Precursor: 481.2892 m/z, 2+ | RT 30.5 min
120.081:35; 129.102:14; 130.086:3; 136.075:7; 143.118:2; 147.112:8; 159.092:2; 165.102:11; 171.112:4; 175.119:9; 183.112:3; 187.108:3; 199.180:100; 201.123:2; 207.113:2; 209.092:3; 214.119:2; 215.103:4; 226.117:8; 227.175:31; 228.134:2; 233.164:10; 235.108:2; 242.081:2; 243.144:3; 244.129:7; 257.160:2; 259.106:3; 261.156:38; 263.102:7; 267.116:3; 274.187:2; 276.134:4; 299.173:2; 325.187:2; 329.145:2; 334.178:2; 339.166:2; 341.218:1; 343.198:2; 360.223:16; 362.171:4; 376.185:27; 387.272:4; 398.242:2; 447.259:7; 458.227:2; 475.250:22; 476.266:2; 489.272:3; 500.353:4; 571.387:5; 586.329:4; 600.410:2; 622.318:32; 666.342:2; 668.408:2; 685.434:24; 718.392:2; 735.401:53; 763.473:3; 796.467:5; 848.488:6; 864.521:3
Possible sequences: {"PTYILNIK": "tentative, 45%", "PTYILINK": "doubtful, 30%", "FQNALLVR via the M+1 peak": "doubtful, 10%"}
Observed mass: 960.564 Da
Assigned peaks for the first candidate: 129.10 = y1-H2O | 130.09 = y1-NH3 | 136.08 = Y immonium | 147.11 = y1 | 171.11 = a2 | 334.18 = a3 | 362.17 = b3 | 447.26 = a4 | 475.25 = b4 | 600.41 = y5 | 763.47 = y6 | 864.52 = y7

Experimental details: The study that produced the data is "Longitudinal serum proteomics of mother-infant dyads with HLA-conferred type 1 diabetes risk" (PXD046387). The analysed material came from Homo sapiens. Serum diluted in 8 M urea, reduced (DTT), alkylated (IAA), trypsin digested, SepPak desalted; 500 ng on EASY-nLC 1200 with 40 cm C18 column, Q Exactive HF, data-dependent top-15 HCD. Sample conditions: material: serum; clinical group: HLA-conferred type 1 diabetes risk; time: time of delivery. The peptides come from proteins digested with trypsin. Fragmentation was carried out by HCD, with Q Exactive HF as the instrument.